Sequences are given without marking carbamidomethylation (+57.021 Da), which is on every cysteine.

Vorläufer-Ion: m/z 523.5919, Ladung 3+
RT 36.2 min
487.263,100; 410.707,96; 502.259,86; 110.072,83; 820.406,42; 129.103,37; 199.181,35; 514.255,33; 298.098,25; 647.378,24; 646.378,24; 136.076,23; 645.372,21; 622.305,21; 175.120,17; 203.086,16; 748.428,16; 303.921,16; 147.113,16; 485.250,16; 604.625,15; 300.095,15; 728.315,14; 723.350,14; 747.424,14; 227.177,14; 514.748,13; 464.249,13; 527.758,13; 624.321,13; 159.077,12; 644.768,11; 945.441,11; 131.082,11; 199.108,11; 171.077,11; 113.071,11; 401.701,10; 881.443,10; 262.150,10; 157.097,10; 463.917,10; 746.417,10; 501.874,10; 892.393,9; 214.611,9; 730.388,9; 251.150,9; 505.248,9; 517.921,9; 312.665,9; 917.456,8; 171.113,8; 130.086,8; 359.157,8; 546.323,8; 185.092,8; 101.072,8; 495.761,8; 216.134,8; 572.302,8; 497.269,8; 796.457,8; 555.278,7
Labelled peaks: 175.120: y1, 487.263: y4, 624.321: y5, 312.665: y5++, 485.250: y12+++, 945.441: b8, 881.443: b8-CH4SO, 917.456: a8, 502.259: precursor-CH4SO+++, 517.921: precursor-NH3+++, 101.072: immonium Q, 110.072: immonium H
Peptide call: DDRIQGM[+15.9949]LHPNTR, probability 0.90
PTMs: oxidation on M7
Molecular formula: C63H105N23O22S
Monoisotopic mass: 1567.7525 Da
Mass error: +0.9 ppm
Share of listed intensity explained: 31%
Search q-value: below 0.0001
Neutral mass: 1567.754 Da
Order not fixed by the main ion series: D2-L8, P10-T12

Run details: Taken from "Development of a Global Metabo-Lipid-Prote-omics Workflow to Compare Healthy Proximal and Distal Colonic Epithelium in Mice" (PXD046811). Organism: Mus musculus. Peptides were produced with trypsin as the protease. Instrument used: Q Exactive HF-X. Fragmentation used: HCD.